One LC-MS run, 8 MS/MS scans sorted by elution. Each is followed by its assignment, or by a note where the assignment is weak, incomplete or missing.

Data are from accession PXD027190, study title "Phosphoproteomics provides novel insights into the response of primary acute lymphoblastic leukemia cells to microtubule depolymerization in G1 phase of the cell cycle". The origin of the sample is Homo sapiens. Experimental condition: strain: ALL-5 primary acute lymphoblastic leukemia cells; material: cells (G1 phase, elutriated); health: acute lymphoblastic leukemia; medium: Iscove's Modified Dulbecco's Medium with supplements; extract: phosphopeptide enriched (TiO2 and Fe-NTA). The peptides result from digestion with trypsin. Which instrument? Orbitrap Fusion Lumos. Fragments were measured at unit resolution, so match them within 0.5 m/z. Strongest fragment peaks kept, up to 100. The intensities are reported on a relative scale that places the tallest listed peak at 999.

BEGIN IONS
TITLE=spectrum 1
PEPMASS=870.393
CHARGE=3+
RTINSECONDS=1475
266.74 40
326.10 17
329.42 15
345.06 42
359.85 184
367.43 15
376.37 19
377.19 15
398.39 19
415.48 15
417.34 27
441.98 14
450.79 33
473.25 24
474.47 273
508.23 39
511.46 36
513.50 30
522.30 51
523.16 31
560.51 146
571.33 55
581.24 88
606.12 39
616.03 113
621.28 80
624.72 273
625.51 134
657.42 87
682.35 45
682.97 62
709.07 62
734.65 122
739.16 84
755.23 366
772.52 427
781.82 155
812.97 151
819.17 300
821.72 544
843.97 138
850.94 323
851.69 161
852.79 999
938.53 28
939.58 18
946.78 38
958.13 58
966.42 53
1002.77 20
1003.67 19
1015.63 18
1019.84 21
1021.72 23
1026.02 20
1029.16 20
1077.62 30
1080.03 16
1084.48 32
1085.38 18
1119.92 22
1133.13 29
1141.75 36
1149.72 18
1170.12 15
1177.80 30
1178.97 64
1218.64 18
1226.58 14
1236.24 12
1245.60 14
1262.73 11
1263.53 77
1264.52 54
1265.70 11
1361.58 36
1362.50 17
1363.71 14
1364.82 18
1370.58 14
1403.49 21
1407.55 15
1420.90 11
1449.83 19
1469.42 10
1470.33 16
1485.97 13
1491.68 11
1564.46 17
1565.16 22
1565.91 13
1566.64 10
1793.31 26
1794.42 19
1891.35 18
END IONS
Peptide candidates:
- [TMT6plex]-DYLLSES[Phospho]EDEGDNDGERK[TMT6plex] - 0.55
- [TMT6plex]-DYLLS[Phospho]ESEDEGDNDGERK[TMT6plex] - 0.40
These differ only in where the modification sits.
From protein: U3 small nucleolar RNA-associated protein 14 homolog A (UTP14A, Q9BVJ6)
Ions assigned under the best match: 359.85 = y4^2+; 474.47 = y6^2+; 1119.92 = y8; 560.51 = y8^2+; 624.72 = y9^2+; 682.35 = y10^2+; 938.53 = y14^2+; 1133.13 = y17^2+; 621.28 = b3; 734.65 = b4; 821.72 = b5; 1361.58 = b9; 616.03 = y9-H2O^2+; 781.82 = y12-H3PO4^2+; 1002.77 = y16-H3PO4^2+; 1084.48 = y17-H3PO4^2+; 1019.84 = b7-H3PO4; 1449.83 = b11-H3PO4; 1362.50 = b9 isotope

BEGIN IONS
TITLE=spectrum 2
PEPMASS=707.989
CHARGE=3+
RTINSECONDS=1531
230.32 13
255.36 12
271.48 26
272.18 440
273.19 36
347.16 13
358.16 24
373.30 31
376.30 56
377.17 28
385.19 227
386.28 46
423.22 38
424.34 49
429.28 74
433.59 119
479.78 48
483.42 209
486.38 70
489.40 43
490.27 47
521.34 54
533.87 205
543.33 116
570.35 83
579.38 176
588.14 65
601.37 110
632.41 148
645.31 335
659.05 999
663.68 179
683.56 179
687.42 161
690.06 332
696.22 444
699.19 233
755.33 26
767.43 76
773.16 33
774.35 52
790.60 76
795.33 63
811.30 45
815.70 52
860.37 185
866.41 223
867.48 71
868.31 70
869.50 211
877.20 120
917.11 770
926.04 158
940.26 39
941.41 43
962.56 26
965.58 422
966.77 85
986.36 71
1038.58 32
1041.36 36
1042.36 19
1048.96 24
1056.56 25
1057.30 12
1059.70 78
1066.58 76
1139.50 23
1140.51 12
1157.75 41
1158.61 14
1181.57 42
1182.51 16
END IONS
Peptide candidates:
- [TMT6plex]-SFSEDAVTDS[Phospho]SGSGTLPR - 0.80
- [TMT6plex]-SFSEDAVTDSS[Phospho]GSGTLPR - 0.10
- [TMT6plex]-SFSEDAVTDSSGS[Phospho]GTLPR - 0.05
These differ only in where the modification sits.
From protein: Inverted formin-2 (INF2, Q27J81)
Ions assigned under the best match: 272.18 = y2; 385.19 = y3; 486.38 = y4; 543.33 = y5; 687.42 = y7; 774.35 = y8; 941.41 = y9; 1056.56 = y10; 579.38 = y11^2+; 795.33 = b5; 866.41 = b6; 483.42 = b7^2+; 1066.58 = b8; 533.87 = b8^2+; 1181.57 = b9; 869.50 = b15^2+; 926.04 = b16^2+; 479.78 = y10-H3PO4^2+; 1139.50 = y11-H2O; 570.35 = y11-H2O^2+; 1158.61 = y12-H3PO4; 860.37 = b15-H2O^2+; 877.20 = b16-H3PO4^2+; 917.11 = b16-H2O^2+; 767.43 = a5; 965.58 = b7 or b17-H2O^2+; 386.28 = y3 isotope; 867.48 = b6 isotope; 1140.51 = y11-H2O isotope; 1182.51 = b9 isotope

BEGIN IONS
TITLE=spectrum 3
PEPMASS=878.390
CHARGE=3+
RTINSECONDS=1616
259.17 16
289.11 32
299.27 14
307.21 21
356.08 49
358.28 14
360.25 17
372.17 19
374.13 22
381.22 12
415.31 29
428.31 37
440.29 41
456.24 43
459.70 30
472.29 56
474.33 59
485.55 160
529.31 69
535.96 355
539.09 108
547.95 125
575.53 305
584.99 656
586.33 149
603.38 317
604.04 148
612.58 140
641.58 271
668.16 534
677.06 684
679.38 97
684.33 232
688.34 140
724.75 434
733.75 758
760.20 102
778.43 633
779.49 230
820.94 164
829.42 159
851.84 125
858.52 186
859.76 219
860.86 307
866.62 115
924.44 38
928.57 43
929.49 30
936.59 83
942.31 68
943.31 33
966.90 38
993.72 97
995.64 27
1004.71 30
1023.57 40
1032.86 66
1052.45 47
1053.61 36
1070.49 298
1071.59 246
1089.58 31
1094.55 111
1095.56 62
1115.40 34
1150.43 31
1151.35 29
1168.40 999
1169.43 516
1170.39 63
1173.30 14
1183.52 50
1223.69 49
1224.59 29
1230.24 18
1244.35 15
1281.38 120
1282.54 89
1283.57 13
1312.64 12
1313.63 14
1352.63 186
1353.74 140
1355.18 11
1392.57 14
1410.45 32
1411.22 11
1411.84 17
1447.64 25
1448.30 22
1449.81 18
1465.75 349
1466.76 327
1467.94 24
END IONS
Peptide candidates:
- [TMT6plex]-GSGFTVTGGTEELPEEEGGGGS[Phospho]GGR - 0.99
Calculated mass: 2632.1493 Da
From protein: Mediator of RNA polymerase II transcription subunit 12 (MED12, Q93074)
Ions assigned: 289.11 = y3; 456.24 = y4; 684.33 = y8; 942.31 = y10; 1168.40 = y12; 584.99 = y12^2+; 1281.38 = y13; 641.58 = y13^2+; 1410.45 = y14; 820.94 = y16^2+; 928.57 = y19^2+; 374.13 = b2; 679.38 = b5; 778.43 = b6; 936.59 = b8; 1094.55 = b10; 547.95 = b10^2+; 1223.69 = b11; 1352.63 = b12; 677.06 = b12^2+; 1465.75 = b13; 733.75 = b13^2+; 1089.58 = b21^2+; 415.31 = y5-H3PO4; 472.29 = y6-H3PO4; 529.31 = y7-H3PO4; 586.33 = y8-H3PO4; 1070.49 = y12-H3PO4; 1150.43 = y12-H2O; 535.96 = y12-H3PO4^2+; 1183.52 = y13-H3PO4; 1312.64 = y14-H3PO4; 668.16 = b12-H2O^2+; 1023.57 = b19-H2O^2+; 779.49 = b6 isotope; 943.31 = y10 isotope; 1071.59 = y12-H3PO4 isotope; 1095.56 = b10 isotope; 1169.43 = y12 isotope; 1224.59 = b11 isotope; 1282.54 = y13 isotope; 1353.74 = b12 isotope; 1466.76 = b13 isotope

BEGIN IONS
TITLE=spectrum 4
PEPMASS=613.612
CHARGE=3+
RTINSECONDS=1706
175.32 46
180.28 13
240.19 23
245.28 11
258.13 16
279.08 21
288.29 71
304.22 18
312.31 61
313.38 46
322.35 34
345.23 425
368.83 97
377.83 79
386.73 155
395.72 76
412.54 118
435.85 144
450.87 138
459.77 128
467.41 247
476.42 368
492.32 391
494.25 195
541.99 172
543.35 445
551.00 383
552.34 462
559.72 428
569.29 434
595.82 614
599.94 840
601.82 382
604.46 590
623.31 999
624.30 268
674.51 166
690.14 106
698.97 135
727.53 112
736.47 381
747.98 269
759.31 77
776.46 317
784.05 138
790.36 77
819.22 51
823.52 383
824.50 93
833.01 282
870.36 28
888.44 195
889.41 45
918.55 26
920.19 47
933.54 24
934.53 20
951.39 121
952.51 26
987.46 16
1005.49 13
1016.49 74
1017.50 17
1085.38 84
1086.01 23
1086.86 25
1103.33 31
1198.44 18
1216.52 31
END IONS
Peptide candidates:
- [TMT6plex]-SSS[Phospho]STEQSLMM[Oxidation]GLR - 0.40
- [TMT6plex]-SS[Phospho]SSTEQSLMM[Oxidation]GLR - 0.40
- [TMT6plex]-S[Phospho]SSSTEQSLMM[Oxidation]GLR - 0.10
- [TMT6plex]-SSSS[Phospho]TEQSLMM[Oxidation]GLR - 0.05
These differ only in where the modification sits.
From protein: Zinc finger protein 687 (ZNF687, Q8N1G0)
Ions assigned under the best match: 175.32 = y1; 288.29 = y2; 345.23 = y3; 492.32 = y4; 623.31 = y5; 312.31 = y5^2+; 736.47 = y6; 368.83 = y6^2+; 823.52 = y7; 412.54 = y7^2+; 951.39 = y8; 476.42 = y8^2+; 759.31 = b5; 888.44 = b6; 1016.49 = b7; 552.34 = b8^2+; 1216.52 = b9; 674.51 = b10^2+; 747.98 = b11^2+; 776.46 = b12^2+; 833.01 = b13^2+; 933.54 = y8-H2O; 467.41 = y8-H2O^2+; 790.36 = b6-H3PO4; 870.36 = b6-H2O; 395.72 = b6-H3PO4^2+; 918.55 = b7-H3PO4; 459.77 = b7-H3PO4^2+; 1005.49 = b8-H3PO4; 559.72 = b9-H3PO4^2+; 599.94 = b9-H2O^2+; 698.97 = b11-H3PO4^2+; 727.53 = b12-H3PO4^2+; 784.05 = b13-H3PO4^2+; 543.35 = a3; 624.30 = y5 isotope; 824.50 = y7 isotope; 889.41 = b6 isotope; 952.51 = y8 isotope; 1017.50 = b7 isotope

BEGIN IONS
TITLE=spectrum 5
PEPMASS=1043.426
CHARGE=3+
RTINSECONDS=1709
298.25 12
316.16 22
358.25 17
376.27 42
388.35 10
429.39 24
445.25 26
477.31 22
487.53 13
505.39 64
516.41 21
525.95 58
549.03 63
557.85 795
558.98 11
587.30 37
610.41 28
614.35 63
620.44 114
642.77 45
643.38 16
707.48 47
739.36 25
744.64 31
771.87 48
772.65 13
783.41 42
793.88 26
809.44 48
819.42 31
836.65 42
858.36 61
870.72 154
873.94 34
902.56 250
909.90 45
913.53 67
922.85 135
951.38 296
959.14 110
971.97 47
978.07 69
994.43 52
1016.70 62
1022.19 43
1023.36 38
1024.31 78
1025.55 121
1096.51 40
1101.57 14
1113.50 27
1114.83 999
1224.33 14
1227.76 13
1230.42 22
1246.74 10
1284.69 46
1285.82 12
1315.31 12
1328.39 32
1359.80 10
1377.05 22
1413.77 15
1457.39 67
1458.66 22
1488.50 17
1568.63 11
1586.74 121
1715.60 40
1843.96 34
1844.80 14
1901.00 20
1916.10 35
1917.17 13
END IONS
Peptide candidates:
- [TMT6plex]-QASAS[Phospho]YDS[Phospho]EEEEEGLPM[Oxidation]SYDEK[TMT6plex] - 0.65
- [TMT6plex]-QASAS[Phospho]Y[Phospho]DSEEEEEGLPM[Oxidation]SYDEK[TMT6plex] - 0.15
- [TMT6plex]-QASASY[Phospho]DS[Phospho]EEEEEGLPM[Oxidation]SYDEK[TMT6plex] - 0.10
These differ only in where the modification sits.
From protein: Bromodomain-containing protein 3 (BRD3, Q15059)
Ions assigned under the best match: 376.27 = y1; 505.39 = y2; 620.44 = y3; 783.41 = y4; 870.72 = y5; 1114.83 = y7; 557.85 = y7^2+; 1227.76 = y8; 614.35 = y8^2+; 1284.69 = y9; 1413.77 = y10; 707.48 = y10^2+; 771.87 = y11^2+; 836.65 = y12^2+; 429.39 = b2; 516.41 = b3; 587.30 = b4; 1586.74 = b11; 793.88 = b11^2+; 1715.60 = b12; 858.36 = b12^2+; 922.85 = b13^2+; 951.38 = b14^2+; 819.42 = b6-H3PO4; 1101.57 = b8-H3PO4; 809.44 = b12-H3PO4^2+; 873.94 = b13-H3PO4^2+; 902.56 = b14-H3PO4^2+; 959.14 = b15-H3PO4^2+; 1285.82 = y9 isotope

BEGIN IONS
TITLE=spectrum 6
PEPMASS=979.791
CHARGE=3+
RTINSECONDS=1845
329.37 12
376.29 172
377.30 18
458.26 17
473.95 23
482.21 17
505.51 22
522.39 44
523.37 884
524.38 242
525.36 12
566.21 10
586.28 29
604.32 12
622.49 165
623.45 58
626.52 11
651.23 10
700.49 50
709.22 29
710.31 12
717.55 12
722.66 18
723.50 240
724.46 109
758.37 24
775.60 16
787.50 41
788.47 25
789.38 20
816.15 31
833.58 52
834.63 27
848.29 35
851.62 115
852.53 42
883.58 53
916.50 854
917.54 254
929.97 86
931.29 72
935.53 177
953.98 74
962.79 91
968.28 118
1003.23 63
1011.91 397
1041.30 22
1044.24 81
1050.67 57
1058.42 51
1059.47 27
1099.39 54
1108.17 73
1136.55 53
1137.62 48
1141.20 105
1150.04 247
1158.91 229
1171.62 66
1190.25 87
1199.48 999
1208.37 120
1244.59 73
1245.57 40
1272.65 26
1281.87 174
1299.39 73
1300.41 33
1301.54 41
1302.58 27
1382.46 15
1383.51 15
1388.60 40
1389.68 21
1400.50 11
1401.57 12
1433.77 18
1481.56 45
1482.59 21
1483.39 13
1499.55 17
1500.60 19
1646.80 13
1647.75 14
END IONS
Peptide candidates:
- [TMT6plex]-VEQNSEPC[Carbamidomethyl]AGSSSES[Phospho]DLQTVFK[TMT6plex] - 0.35
- [TMT6plex]-VEQNSEPC[Carbamidomethyl]AGSS[Phospho]SESDLQTVFK[TMT6plex] - 0.30
- [TMT6plex]-VEQNSEPC[Carbamidomethyl]AGSSS[Phospho]ESDLQTVFK[TMT6plex] - 0.25
These differ only in where the modification sits.
From protein: Putative E3 ubiquitin-protein ligase UBR7 (UBR7, Q8N806)
Ions assigned under the best match: 376.29 = y1; 523.37 = y2; 622.49 = y3; 723.50 = y4; 851.62 = y5; 1011.91 = y16^2+; 586.28 = b3; 700.49 = b4; 787.50 = b5; 916.50 = b6; 1244.59 = b9; 1301.54 = b10; 1388.60 = b11; 929.97 = b15^2+; 1044.24 = b17^2+; 1108.17 = b18^2+; 1208.37 = b20^2+; 1281.87 = b21^2+; 833.58 = y5-H2O; 953.98 = y15-H2O^2+; 1199.48 = b20-H2O^2+; 1272.65 = b21-H2O^2+; 962.79 = y16-H3PO4^2+ or y15^2+; 1158.91 = b19^2+ or b20-H3PO4^2+; 377.30 = y1 isotope; 524.38 = y2 isotope; 623.45 = y3 isotope; 724.46 = y4 isotope; 788.47 = b5 isotope; 834.63 = y5-H2O isotope; 852.53 = y5 isotope; 917.54 = b6 isotope; 1245.57 = b9 isotope; 1302.58 = b10 isotope; 1389.68 = b11 isotope

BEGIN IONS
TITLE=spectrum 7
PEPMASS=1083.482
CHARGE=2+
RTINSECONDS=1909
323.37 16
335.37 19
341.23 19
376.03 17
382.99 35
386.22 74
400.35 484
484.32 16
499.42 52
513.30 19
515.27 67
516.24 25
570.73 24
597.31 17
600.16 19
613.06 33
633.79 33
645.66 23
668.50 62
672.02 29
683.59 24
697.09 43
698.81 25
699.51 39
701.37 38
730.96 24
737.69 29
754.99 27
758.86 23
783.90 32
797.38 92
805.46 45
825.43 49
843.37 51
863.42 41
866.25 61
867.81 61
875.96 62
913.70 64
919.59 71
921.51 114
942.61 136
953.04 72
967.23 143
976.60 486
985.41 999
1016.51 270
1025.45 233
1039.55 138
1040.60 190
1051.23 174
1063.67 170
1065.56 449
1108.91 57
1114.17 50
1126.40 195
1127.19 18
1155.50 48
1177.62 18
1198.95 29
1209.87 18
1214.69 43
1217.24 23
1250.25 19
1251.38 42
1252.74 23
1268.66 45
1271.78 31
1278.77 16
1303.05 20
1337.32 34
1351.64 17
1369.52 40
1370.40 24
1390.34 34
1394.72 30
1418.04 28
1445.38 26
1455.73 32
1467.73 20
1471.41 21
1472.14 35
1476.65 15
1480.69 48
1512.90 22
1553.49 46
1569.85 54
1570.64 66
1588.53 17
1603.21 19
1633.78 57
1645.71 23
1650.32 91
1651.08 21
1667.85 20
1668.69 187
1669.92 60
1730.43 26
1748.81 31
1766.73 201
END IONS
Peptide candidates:
- [TMT6plex]-SS[Phospho]LAETLDSTGS[Phospho]LDPQR - 0.45
- [TMT6plex]-S[Phospho]SLAETLDSTGS[Phospho]LDPQR - 0.30
- [TMT6plex]-SS[Phospho]LAETLDS[Phospho]TGSLDPQR - 0.05
These differ only in where the modification sits.
From protein: Solute carrier family 23 member 2 (SLC23A2, Q9UGH3)
Ions assigned under the best match: 400.35 = y3; 515.27 = y4; 1040.60 = y9; 1155.50 = y10; 1268.66 = y11; 1369.52 = y12; 1569.85 = y14; 597.31 = b3; 668.50 = b4; 797.38 = b5; 1126.40 = b8; 1766.73 = b14; 942.61 = y9-H3PO4; 1271.78 = y12-H3PO4; 1351.64 = y12-H2O; 1480.69 = y13-H2O; 386.22 = b2-H3PO4; 499.42 = b3-H3PO4; 699.51 = b5-H3PO4; 913.70 = b7-H3PO4; 1633.78 = b13-H2O; 1668.69 = b14-H3PO4; 1748.81 = b14-H2O; 516.24 = y4 isotope; 1370.40 = y12 isotope

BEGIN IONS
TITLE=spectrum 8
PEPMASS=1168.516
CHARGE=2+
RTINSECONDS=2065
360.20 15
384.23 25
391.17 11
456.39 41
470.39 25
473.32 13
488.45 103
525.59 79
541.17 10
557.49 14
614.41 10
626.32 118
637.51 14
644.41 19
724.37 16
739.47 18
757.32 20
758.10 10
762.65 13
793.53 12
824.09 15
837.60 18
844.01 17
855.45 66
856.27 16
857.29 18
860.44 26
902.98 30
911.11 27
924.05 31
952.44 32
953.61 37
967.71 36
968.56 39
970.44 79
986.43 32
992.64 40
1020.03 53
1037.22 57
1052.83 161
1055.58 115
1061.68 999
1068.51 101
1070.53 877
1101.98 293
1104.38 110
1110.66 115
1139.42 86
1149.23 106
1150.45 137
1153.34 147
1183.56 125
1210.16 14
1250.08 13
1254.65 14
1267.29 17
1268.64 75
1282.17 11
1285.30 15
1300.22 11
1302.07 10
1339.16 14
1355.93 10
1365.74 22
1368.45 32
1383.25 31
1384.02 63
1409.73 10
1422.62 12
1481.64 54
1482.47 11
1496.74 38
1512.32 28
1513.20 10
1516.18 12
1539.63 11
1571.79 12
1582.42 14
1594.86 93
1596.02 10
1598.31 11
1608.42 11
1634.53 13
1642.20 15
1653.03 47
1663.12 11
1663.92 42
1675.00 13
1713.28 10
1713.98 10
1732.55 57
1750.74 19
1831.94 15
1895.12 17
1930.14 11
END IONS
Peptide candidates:
- [TMT6plex]-LLS[Phospho]SNEDDANILSS[Phospho]PTDR - 0.60
- [TMT6plex]-LLS[Phospho]SNEDDANILS[Phospho]SPTDR - 0.20
- [TMT6plex]-LLSS[Phospho]NEDDANILSS[Phospho]PTDR - 0.10
These differ only in where the modification sits.
From protein: Mediator of RNA polymerase II transcription subunit 24 (MED24, O75448)
Ions assigned under the best match: 488.45 = y4; 968.56 = y8; 1153.34 = y10; 1268.64 = y11; 456.39 = b2; 953.61 = b6; 1068.51 = b7; 1183.56 = b8; 1368.45 = b10; 1481.64 = b11; 1594.86 = b12; 470.39 = y4-H2O; 644.41 = y6-H3PO4; 757.32 = y7-H3PO4; 1055.58 = y10-H3PO4; 1365.74 = y12-H2O; 525.59 = b3-H3PO4; 970.44 = b7-H3PO4; 1384.02 = b11-H3PO4; 1496.74 = b12-H3PO4; 1663.92 = b13-H2O; 1482.47 = b11 isotope; 1596.02 = b12 isotope